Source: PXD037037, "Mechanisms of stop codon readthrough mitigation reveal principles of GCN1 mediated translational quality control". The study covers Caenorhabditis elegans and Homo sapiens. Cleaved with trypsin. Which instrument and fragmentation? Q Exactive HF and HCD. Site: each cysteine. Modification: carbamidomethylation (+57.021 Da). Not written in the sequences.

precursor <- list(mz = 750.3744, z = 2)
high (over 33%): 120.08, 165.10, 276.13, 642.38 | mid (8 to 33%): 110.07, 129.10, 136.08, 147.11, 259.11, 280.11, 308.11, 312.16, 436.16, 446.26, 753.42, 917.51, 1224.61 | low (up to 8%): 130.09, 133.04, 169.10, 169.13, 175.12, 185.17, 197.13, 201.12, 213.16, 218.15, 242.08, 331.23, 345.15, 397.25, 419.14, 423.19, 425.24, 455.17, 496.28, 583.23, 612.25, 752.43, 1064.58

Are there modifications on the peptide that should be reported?
No modifications to list.

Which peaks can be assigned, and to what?
147.11: y1+ +K, 218.15: y2+ +A, 331.23: y3+ +L, 446.26: y4+ +D, 642.38: y6+ +PV, 917.51: y8+ +FQ, 1064.58: y9+ +F, 1224.61: y10+ +C, 276.13: b2+ +FQ, 436.16: b3+ +C, 583.23: b4+ +F, 129.10: y1-H2O+, 130.09: y1-NH3+, 201.12: y2-NH3+, 752.43: y7-H2O+, 753.42: y7-NH3+, 259.11: b2-NH3+, 419.14: b3-NH3+, 169.13: PV-CO internal, 197.13: PV internal, 280.11: CF-CO internal, 308.11: CF internal, 312.16: PVD internal, 425.24: PVDL internal, 455.17: CFF internal, 496.28: PVDLA internal, 120.08: immonium F, 133.04: immonium C(cam)

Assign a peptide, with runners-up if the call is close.
* FQCFFQPVDLAK (99%)

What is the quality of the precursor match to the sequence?
+4.2 ppm, based on a calculated m/z of 750.3712.

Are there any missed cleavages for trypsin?
No site was missed.

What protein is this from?
GOLD domain-containing protein (tmed-1, Q21336, Caenorhabditis elegans), residues 34 to 45.

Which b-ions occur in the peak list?
b2, b3 and b4.